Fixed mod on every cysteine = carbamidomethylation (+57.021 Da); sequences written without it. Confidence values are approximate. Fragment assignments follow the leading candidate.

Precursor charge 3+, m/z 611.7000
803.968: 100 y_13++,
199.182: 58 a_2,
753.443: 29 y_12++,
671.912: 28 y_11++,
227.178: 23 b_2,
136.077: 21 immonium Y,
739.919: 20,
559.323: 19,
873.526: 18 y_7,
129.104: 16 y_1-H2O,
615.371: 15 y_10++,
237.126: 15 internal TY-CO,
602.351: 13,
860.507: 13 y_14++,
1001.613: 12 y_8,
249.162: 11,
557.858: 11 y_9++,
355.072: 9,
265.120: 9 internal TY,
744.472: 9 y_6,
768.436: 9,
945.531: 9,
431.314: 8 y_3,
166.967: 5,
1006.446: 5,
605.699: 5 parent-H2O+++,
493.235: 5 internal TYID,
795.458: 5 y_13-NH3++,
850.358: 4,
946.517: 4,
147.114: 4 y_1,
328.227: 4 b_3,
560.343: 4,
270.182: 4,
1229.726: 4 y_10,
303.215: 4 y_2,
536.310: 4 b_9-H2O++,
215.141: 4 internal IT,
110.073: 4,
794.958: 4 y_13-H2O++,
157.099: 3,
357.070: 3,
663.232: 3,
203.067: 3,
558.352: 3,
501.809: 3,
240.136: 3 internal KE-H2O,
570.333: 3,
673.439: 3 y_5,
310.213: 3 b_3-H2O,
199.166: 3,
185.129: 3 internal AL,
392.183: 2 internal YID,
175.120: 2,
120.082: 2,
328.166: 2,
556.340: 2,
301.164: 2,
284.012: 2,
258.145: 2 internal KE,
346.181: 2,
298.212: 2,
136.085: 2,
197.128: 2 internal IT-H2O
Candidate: LITYIDLKEALEKRK
Reliability: 0.99
Calculated monoisotopic mass: 1832.0771 Da
Precursor error: +0.6 ppm
Matched intensity: 73%
Cleavages seen: 13 of 14
Order taken from the database: L11-E12

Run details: Sample source (organism): Homo sapiens. Fragmentation = HCD.